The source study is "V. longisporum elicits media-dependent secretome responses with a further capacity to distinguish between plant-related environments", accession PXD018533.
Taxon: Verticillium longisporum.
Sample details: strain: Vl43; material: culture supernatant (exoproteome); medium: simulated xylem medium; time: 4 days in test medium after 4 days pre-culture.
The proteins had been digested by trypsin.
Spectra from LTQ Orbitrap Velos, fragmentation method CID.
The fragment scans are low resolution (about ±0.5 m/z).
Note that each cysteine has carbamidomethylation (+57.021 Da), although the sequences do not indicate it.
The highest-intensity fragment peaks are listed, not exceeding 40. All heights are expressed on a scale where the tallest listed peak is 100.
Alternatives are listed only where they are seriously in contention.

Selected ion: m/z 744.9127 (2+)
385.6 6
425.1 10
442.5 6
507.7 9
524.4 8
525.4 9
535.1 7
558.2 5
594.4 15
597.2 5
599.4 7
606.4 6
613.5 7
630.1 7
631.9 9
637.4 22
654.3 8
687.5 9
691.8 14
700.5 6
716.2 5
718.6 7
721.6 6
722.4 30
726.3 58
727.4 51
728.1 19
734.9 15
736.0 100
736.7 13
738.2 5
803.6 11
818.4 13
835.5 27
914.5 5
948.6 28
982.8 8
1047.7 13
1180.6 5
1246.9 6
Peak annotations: 594.4 [y5] | 722.4 [y6] | 835.5 [y7] | 948.6 [y8] | 1047.7 [y9] | 1246.9 [y11] | 654.3 [b6] | 818.4 [y7-NH3] | 425.1 [b4-NH3] | 637.4 [b6-NH3] | 736.0 [prec-H2O^2]
Best match: QNAQVLIQSNVFK
Confidence: very high
Modified residues: none | Precursor error: +0.8 ppm | Intensity explained: 45% | Cleavages seen: 6 of 12 | Precursor neutral mass: 1487.811 Da